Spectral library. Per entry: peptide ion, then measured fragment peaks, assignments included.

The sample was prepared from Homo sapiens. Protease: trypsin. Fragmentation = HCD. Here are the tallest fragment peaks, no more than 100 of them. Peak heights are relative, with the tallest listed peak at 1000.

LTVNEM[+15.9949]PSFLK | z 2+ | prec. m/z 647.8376
[
110.072 75
120.081 401 <imm. F>
120.111 32
125.107 53
129.102 450 <y1-H2O>
130.086 219 <y1-NH3>
134.673 41
136.076 299
141.064 37
141.102 57
142.123 476
143.082 59
143.117 51
146.617 36
147.113 266 <y1>
152.107 244
155.118 50
155.257 37
157.133 54
163.591 39
167.081 41 <PS-H2O internal>
169.097 140
169.134 97
171.485 40
173.128 322 <TV-CO internal>
175.119 278
183.113 83 <TV-H2O internal>
185.092 46 <PS internal>
187.144 660 <a2>
187.687 41
190.595 45
197.091 55
197.129 573 <b2-H2O>
199.109 47
199.815 50
201.123 135 <TV internal>
214.119 78 <VN internal>
215.139 532 <b2>
233.165 71
242.148 50
242.186 52 <y2-H2O>
244.092 116 <NE internal>
255.111 54
260.197 128 <y2>
261.126 45
265.262 48
296.195 122 <b3-H2O>
314.147 59 <PSF-H2O internal>
319.115 109
319.152 81
321.129 99
329.183 46
330.143 53
332.160 132 <PSF internal>
348.155 78
350.980 222
361.186 57 <y6-NH3²⁺>
368.369 71
379.168 74
391.127 201 <NEM[+15.9949] internal>
393.075 53
407.266 115 <y3>
417.251 64
445.245 84 <PSFL internal>
494.298 70 <y4>
529.934 67
587.278 306
591.350 1000 <y5>
674.385 354 <y6-CH4SO>
738.386 338 <y6>
755.366 69
785.425 110
803.425 219 <y7-CH4SO>
804.441 76
817.409 108
867.427 286 <y7>
906.431 88
917.471 591 <y8-CH4SO>
981.467 617 <y8>
1016.534 452
1080.544 214 <y9>
]
Confidence: 0.99

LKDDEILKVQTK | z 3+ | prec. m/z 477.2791
[
110.071 127
120.073 31
120.081 453
129.102 1000 <y1-H2O>
130.086 157 <y1-NH3>
131.081 24
136.075 250
136.083 23
143.117 30
147.112 351 <y1>
167.055 24
171.148 46
173.091 62
175.118 137
181.133 41
183.148 21
187.143 35
191.117 42
195.112 24
197.127 23
199.180 27
200.138 22
201.122 64
207.112 45
212.139 24
215.136 26
226.117 28
228.134 31
231.059 23
233.163 25
235.106 27
239.093 51
242.185 48 <b2>
244.129 28
245.074 28
248.159 56 <y2>
251.148 59
259.549 24
260.196 35
272.170 67
296.102 43
298.173 38
304.163 163
313.023 58
315.202 35
326.168 38
340.149 52
357.174 30
360.102 117 <DDE internal>
364.232 143
369.120 54
369.219 35
376.217 48 <y3>
393.244 45
398.216 46
402.246 30
403.231 31
415.278 104 <y7²⁺>
433.910 69
437.714 29
439.584 50 <y11³⁺>
454.971 435
458.221 60
459.232 46
460.218 36
461.236 951
464.963 65
465.950 55
467.725 63
471.598 54 <parent-NH3³⁺>
473.185 50 <DDEI internal>
475.284 189 <y4>
478.969 57
495.833 262
504.246 32
537.315 53 <y9²⁺>
553.821 34
583.270 48 <b5-H2O>
585.819 34 <y10-H2O²⁺>
586.813 38
594.826 846 <y10²⁺>
601.282 34 <b5>
603.380 229 <y5>
605.265 60
607.826 123
624.312 53
633.281 40
634.765 31
649.869 44 <y11-H2O²⁺>
650.360 118 <y11-NH3²⁺>
658.870 517 <y11²⁺>
687.144 36
690.360 36
714.362 126 <b6>
716.461 174 <y6>
723.354 52
805.389 187
829.543 40 <y7>
941.485 39
1188.639 35 <y10>
]
Confidence: 0.99